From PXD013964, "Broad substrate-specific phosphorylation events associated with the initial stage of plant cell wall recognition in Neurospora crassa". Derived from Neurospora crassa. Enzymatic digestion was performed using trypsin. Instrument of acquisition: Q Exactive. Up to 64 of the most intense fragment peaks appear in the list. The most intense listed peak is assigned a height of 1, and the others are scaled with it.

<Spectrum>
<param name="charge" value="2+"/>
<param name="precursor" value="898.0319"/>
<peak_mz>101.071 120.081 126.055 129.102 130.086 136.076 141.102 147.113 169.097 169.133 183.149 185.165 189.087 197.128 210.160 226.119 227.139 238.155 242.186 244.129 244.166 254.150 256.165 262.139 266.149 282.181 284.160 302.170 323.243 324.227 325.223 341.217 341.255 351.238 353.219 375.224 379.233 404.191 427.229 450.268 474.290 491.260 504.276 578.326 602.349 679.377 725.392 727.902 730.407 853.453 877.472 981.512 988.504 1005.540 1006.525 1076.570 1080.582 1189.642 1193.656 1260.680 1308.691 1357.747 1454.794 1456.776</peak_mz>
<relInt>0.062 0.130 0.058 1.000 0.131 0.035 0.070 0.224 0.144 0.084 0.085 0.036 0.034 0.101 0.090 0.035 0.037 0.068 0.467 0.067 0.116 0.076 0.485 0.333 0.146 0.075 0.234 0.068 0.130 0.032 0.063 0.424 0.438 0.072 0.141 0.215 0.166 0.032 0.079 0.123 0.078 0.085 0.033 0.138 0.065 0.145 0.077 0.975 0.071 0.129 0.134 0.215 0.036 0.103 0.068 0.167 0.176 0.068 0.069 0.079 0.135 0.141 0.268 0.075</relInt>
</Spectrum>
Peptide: LKVPPALAQFQQVLDK [almost certain]
PTMs: none
Explained intensity: 78%
Backbone bonds with an ion: 14 of 15
Species: Neurospora crassa
Observed mass: 1794.049 Da
Residues whose order the peaks leave open: L1-K2
Interpreted peaks:
147.113  y1
262.139  y2
375.224  y3
474.290  y4
602.349  y5
730.407  y6
877.472  y7
1005.540  y8
1076.570  y9
1189.642  y10
1260.680  y11
1357.747  y12
679.377  y12(2+)
1454.794  y13
727.902  y13(2+)
242.186  b2
341.255  b3
129.102  y1-H2O
130.086  y1-NH3
244.129  y2-H2O
988.504  y8-NH3
323.243  b3-H2O
324.227  b3-NH3
141.102  PA-CO internal
169.097  PA internal
169.133  VP-CO internal
197.128  VP internal
256.165  ALA internal
266.149  PPA internal
282.181  PAL internal
325.223  KVP internal
341.217  QVL internal
353.219  PALA internal
379.233  PPAL internal
404.191  QFQ internal
450.268  PPALA internal
578.326  PPALAQ internal
101.071  imm. Q
120.081  imm. F